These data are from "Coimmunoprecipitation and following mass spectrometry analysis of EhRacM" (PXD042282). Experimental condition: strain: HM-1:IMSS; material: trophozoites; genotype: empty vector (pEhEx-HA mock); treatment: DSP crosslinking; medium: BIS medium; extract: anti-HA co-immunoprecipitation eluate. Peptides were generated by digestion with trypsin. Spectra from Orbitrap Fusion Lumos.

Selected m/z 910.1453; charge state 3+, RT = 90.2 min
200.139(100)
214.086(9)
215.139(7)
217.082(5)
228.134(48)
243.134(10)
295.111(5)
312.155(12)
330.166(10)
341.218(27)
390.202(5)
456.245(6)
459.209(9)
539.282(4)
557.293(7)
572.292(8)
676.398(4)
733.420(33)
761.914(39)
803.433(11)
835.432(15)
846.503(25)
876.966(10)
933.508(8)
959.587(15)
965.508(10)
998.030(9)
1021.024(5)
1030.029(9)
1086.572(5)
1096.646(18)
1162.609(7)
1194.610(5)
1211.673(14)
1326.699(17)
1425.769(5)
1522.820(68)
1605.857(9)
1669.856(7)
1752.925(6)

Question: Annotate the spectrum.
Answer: a2 200.139, TL internal 215.139, DT internal 217.082, b2 228.134, LE internal 243.134, FM[+15.9949] internal 295.111, PVD internal 312.155, LDT internal 330.166, b3 341.218, ELF internal 390.202, b4 456.245, DTLE internal 459.209, b5-H2O 539.282, b5 557.293, y6 676.398, y7 733.420, y14²⁺ 761.914, y15-CH4SO²⁺ 803.433, y15²⁺ 835.432, y8 846.503, y17-CH4SO²⁺ 933.508, y9 959.587, y17²⁺ 965.508, y18-CH4SO²⁺ 998.030, y18-H2O²⁺ 1021.024, y18²⁺ 1030.029, y19²⁺ 1086.572, y10 1096.646, y21-CH4SO²⁺ 1162.609, y21²⁺ 1194.610, y11 1211.673, y12 1326.699, y13 1425.769, y14 1522.820, y15-CH4SO 1605.857, y15 1669.856, y16-CH4SO 1752.925

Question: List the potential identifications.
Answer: NLLDTLELFM[+15.9949]PVDDHLIGSTSLIR
Match confidence: 99%

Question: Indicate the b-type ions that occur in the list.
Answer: b2, b3, b4 and b5.

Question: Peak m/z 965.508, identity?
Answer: m/z 965.508, ion y17²⁺, the last 17 residues (LFMPVDDHLIGSTSLIR), charge 2+.